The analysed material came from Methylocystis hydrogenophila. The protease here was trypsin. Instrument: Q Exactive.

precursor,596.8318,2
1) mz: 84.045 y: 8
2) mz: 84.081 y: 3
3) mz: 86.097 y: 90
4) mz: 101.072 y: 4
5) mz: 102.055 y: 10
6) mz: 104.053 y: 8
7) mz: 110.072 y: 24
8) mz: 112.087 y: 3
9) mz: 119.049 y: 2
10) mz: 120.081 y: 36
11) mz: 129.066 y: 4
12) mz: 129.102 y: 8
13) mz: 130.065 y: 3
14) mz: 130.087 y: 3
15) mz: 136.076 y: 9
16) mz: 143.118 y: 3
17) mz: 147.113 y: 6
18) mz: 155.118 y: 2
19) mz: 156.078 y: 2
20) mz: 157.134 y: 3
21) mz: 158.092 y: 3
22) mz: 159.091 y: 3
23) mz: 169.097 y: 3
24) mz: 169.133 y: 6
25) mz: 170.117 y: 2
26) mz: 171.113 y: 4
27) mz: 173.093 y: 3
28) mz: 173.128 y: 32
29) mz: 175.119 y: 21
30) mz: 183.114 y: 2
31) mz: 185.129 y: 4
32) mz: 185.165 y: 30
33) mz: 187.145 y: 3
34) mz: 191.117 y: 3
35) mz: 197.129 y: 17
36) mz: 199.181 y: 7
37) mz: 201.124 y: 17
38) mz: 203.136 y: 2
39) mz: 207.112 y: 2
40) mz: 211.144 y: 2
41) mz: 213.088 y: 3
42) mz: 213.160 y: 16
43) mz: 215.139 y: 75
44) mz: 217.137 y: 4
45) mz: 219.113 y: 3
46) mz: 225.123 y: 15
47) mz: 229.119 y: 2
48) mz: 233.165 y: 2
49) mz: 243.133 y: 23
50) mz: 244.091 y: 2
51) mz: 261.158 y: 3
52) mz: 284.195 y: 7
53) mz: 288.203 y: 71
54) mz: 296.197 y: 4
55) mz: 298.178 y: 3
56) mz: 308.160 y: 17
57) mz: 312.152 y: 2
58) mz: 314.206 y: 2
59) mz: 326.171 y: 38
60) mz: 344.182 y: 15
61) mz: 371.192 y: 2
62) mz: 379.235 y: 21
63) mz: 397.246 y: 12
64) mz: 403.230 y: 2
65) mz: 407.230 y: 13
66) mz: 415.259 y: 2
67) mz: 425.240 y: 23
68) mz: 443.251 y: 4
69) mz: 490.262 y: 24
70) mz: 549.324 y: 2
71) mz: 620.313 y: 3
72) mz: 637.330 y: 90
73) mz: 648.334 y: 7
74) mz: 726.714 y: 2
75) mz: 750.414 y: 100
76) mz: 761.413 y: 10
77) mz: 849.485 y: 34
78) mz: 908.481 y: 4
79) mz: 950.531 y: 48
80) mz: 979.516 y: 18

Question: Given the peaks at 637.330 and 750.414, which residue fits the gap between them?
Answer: The interval measures 113.084 and matches leucine or isoleucine (L/I), residue mass 113.084.

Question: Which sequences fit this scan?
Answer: ELTVLFSDLR, 0.99

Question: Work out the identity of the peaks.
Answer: 175.119: y1, 288.203: y2, 403.230: y3, 490.262: y4, 637.330: y5, 750.414: y6, 849.485: y7, 950.531: y8, 243.133: b2, 344.182: b3, 443.251: b4, 158.092: y1-NH3, 225.123: b2-H2O, 326.171: b3-H2O, 102.055: a1, 215.139: a2, 173.128: internal TV-CO, 183.114: internal TV-H2O, 185.165: internal VL-CO, 201.124: internal TV, 213.160: internal VL, 229.119: internal DL, 233.165: internal LF-CO, 261.158: internal LF, 296.197: internal LTV-H2O, 314.206: internal LTV, 84.045: E-H2O immonium, 86.097: L/I immonium, 112.087: R-NH3 immonium, 120.081: F immonium

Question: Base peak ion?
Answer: m/z 750.414 is y6: the last 6 residues (LFSDLR), charge 1+.

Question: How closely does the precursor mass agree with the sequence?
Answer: Theory gives m/z 596.8322; the error is then -0.7 ppm.

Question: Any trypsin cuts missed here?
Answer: None were missed.

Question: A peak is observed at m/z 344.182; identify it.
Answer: That peak, m/z 344.182, is b3: the first 3 residues (ELT), charge 1+.